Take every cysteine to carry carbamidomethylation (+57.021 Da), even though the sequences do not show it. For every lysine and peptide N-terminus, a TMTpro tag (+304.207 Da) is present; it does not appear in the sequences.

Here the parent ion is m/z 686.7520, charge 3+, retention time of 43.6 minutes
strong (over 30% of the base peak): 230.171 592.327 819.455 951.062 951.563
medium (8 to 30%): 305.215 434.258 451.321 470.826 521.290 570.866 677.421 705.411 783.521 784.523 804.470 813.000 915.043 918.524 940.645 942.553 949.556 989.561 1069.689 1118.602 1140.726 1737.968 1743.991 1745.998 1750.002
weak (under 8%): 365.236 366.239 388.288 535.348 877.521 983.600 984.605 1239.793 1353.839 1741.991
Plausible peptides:
1. ESAINVAEGKK (99%)
Elemental formula: C72[13C]21H159N17[15N]6O27
Matched intensity: 46%
Cleavages seen: 9 of 10
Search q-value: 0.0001
Source protein: Stomatin-like protein 2, mitochondrial (Stoml2, Q99JB2)
Location: 212-222
Observed mass: 2057.234 Da
What each peak is: 592.327 (b3) | 819.455 (b5) | 705.411 (b4) | 451.321 (y1) | 434.258 (b1) | 918.524 (b6) | 1140.726 (y5) | 305.215 (whole tag) | 1118.602 (b8) | 940.645 (y3) | 470.826 (y3^2) | 677.421 (y7^2) | 521.290 (b2) | 1069.689 (y4) | 989.561 (b7) | 804.470 (b10^2) | 813.000 (y10^2) | 570.866 (y5^2) | 1353.839 (y7) | 535.348 (y4^2) | 1239.793 (y6)

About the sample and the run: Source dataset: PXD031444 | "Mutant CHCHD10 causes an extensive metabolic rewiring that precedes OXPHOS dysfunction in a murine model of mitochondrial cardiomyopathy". Sample species: Mus musculus. Experimental condition: material: heart. Protease for the digest: trypsin. Acquisition details: instrument Orbitrap Fusion Lumos, fragmentation HCD.